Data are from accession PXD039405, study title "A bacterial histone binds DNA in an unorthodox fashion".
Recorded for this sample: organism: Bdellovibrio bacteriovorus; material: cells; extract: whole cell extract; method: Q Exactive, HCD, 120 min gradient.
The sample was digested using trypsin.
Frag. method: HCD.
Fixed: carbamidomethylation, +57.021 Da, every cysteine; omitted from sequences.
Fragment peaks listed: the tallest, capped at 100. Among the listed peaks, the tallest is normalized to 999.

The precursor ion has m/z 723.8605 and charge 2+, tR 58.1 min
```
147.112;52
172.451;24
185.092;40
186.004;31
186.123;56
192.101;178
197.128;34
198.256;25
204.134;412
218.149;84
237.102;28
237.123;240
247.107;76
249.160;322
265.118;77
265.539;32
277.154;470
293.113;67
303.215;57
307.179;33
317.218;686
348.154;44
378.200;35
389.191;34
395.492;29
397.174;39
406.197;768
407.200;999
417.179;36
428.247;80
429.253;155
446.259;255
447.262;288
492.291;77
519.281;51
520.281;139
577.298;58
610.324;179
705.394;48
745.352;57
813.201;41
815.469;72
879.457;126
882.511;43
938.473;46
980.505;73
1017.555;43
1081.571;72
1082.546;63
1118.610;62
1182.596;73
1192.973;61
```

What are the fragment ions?
147.112 y1; 218.149 y2; 317.218 y3; 879.457 y8; 980.505 y9; 1182.596 y11; 265.118 b2; 1017.555 y10-CH4SO; 247.107 b2-H2O; 348.154 b3-H2O; 237.123 a2

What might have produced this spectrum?
YTTTTSTM[+15.9949]NLVAK
Assignment confidence: very high